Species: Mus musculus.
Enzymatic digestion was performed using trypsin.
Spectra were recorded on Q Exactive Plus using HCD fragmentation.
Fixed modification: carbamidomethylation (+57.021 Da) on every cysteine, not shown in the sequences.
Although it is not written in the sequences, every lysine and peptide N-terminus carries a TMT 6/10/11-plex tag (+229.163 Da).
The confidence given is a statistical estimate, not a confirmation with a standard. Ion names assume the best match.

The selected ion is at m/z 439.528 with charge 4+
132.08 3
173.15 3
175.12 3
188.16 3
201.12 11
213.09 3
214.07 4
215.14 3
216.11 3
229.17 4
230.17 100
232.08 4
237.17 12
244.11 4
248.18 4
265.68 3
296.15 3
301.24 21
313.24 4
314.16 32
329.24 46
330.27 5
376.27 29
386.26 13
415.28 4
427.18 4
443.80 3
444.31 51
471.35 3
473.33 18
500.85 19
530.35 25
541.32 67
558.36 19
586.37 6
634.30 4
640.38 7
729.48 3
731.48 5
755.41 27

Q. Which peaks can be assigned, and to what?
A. {"376.27": "y1+", "473.33": "y2+", "237.17": "y2++", "530.35": "y3+", "265.68": "y3++", "444.31": "y4++", "500.85": "y5++", "558.36": "y6++", "329.24": "b1+", "541.32": "b3+", "640.38": "b4+", "755.41": "b5+", "301.24": "a1+", "213.09": "internal PD", "415.28": "internal KG", "427.18": "internal PDVD", "471.35": "internal IK", "586.37": "internal DIK", "230.17": "cleaved tag"}

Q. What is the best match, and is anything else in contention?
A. VPDVDIKGPK
Chance of being right: 99%

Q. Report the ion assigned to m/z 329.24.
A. Identity of m/z 329.24: b1+ - the first residue (V), charge 1+.

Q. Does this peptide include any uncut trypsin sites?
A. Cleavage did not occur after K7; the total is 1.

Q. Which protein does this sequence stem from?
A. AHNAK nucleoprotein (Ahnak, E9Q616), residues 1225 to 1234.